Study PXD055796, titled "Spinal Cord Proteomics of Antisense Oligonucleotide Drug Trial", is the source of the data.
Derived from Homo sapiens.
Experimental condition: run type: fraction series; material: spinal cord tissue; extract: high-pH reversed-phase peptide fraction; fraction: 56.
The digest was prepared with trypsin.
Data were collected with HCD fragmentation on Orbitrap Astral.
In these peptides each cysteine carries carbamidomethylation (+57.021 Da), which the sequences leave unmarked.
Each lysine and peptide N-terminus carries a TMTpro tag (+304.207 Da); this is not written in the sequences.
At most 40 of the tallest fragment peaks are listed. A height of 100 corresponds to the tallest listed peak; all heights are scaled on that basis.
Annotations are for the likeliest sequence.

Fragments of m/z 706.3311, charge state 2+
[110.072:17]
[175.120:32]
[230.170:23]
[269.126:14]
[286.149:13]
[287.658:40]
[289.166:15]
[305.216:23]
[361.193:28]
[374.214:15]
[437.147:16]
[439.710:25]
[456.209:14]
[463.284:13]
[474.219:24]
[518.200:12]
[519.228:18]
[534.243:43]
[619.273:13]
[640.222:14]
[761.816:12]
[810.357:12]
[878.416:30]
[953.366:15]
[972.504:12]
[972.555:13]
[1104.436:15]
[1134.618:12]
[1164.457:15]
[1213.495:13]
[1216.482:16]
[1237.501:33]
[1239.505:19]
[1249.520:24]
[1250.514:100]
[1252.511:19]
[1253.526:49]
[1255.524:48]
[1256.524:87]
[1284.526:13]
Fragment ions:
m/z 175.120: y1
m/z 374.214: y3
m/z 534.243: y4
m/z 810.357: y6
m/z 878.416: b4
m/z 439.710: b4++
m/z 619.273: b7++
m/z 286.149: y2-NH3
m/z 953.366: y7-NH3
m/z 437.147: int CFE
m/z 110.072: H immonium
m/z 305.216: cleaved tag
Match: HCFECAQR [very likely, 95%]
Modified residues: only the fixed ones
Calculated mass: 1410.6457 Da
Intensity explained: 26%
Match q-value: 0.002
Protein match: Arf-GAP domain and FG repeat-containing protein 2 (AGFG2, O95081)
Residues: 46-53
Order not shown by the fragments: H1-C2, F3-E4, A6-Q7